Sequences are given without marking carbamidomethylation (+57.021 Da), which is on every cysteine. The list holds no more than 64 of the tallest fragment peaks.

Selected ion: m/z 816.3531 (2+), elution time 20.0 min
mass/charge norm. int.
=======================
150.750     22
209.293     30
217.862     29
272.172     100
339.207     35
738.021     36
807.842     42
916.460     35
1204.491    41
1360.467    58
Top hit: RAEAPQGCSCENPR - 0.60
Observed mass: 1630.692 Da
Fragment annotation:
mz,ion
272.172,y2
1204.491,y10
807.842,precursor-NH3^2

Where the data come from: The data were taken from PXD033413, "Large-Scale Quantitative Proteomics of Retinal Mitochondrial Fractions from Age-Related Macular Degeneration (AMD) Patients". The sample derives from Homo sapiens. Sample conditions: material: retinal pigment epithelium, organelle-enriched fraction; clinical group: no AMD (Minnesota Grading System stage 1). The proteins were cleaved with trypsin. MS/MS acquired on Orbitrap Fusion Lumos.